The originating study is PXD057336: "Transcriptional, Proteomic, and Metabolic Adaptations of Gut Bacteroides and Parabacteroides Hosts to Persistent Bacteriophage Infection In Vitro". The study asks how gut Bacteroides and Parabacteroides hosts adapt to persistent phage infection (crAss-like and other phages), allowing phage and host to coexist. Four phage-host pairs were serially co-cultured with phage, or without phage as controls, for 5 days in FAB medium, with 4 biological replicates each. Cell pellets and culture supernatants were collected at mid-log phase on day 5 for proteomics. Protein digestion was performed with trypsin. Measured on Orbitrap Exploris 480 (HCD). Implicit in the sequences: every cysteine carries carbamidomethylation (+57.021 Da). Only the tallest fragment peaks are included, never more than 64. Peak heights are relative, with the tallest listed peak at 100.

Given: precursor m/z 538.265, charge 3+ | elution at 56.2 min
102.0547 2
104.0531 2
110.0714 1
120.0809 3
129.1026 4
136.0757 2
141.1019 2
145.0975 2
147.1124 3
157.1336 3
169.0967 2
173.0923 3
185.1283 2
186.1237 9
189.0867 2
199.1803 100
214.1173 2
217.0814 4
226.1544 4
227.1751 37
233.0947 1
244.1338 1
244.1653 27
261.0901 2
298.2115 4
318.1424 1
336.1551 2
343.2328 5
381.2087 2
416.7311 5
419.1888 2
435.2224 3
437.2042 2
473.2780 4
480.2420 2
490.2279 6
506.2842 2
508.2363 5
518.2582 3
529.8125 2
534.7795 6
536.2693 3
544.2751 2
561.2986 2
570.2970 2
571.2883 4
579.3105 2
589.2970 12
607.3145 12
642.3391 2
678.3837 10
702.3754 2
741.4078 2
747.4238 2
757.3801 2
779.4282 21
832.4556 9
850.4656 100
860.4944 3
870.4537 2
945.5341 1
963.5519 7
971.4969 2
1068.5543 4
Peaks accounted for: 102.0547: immonium E | 104.0531: immonium M | 110.0714: immonium H | 129.1026: y1-H2O | 147.1124: y1 | 186.1237: a2 | 214.1173: b2 | 534.7795: y9++ | 570.2970: y10++ | 642.3391: y5 | 741.4078: y6 | 870.4537: y7 | 971.4969: y8 | 1068.5543: y9
Suggested sequence: NVEMAPTEVVQMHK
Confidence in the match: high, 90%
PTMs: none
Theoretical neutral mass: 1611.7749 Da
Share of listed intensity explained: 9%
Bonds covered: 8 of 13
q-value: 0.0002
Order not fixed by the main ion series: N1-V2, E3-M4, V10-H13
Likely also present: LIATATYVPK [z=2] - 227.1751: b2 | 244.1653: y2 | 298.2115: b3 | 343.2328: y3 | 678.3837: y6 | 779.4282: y7 | 850.4656: y8 | 963.5519: y9